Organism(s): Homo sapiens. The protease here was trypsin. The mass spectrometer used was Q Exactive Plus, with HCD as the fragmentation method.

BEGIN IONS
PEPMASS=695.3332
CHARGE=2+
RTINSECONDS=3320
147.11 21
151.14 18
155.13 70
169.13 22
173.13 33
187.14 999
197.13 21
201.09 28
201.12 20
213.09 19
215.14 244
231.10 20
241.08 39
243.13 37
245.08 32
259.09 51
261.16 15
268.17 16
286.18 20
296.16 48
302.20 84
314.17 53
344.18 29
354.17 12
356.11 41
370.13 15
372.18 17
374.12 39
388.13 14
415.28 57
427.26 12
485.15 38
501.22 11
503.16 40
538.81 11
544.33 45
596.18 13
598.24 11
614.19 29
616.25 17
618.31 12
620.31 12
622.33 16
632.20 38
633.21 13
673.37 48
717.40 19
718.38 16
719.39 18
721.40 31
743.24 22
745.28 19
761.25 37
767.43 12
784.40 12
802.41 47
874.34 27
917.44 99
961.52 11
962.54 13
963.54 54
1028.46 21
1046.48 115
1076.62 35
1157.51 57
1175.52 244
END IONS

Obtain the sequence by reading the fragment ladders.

The 2+ precursor at m/z 695.3332 corresponds to a neutral mass of 1388.652 Da.

y ions in order from the C-terminus, measured from water plus a proton (19.018):
y1 155.13: +136.11 = K(+8.01)
y2 302.20: +147.07 = F
y3 415.28: +113.08 = L/I
y4 544.33: +129.05 = E
y5 673.37: +129.04 = E
y6 802.41: +129.04 = E
y7 917.44: +115.03 = D
y8 1046.48: +129.04 = E
y9 1175.52: +129.04 = E
The gap from the last y ion to the whole peptide (MH+) is 214.14, which corresponds to a gap that could be L/I + T

Beginning at a proton (1.007), read the b ions from the N-terminus:
b2 215.14: +214.13 = a gap that could be L/I + T
b3 344.18: +129.04 = E

Reading, N- to C-terminus: {214.13}EEDEEELFK[Label:13C(6)15N(2)] (unresolved stretches are given as masses). I and L are not distinguished.

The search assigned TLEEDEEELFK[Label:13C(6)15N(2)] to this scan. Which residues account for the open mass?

214.13 Da is TL, whose residues add up to 214.132.
The peptide's calculated mass is 1388.644 Da.

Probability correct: 0.99
Interpreted peaks:
y(1): 155.13
a(2): 187.14
b(2)-H2O: 197.13
b(2): 215.14
int EE-CO: 231.10
int EE-H2O: 241.08
int LE: 243.13
int ED: 245.08
int EE: 259.09
y(2): 302.20
b(3): 344.18
int EED-H2O: 356.11
int EEE-H2O: 370.13
int LEE: 372.18
int EED: 374.12
int EEE: 388.13
y(3): 415.28
int EEEL: 501.22
int EEDE: 503.16
y(4): 544.33
y(5): 673.37
y(6)-H2O: 784.40
y(6): 802.41
y(7): 917.44
y(8)-H2O: 1028.46
y(8): 1046.48
y(9)-H2O: 1157.51
y(9): 1175.52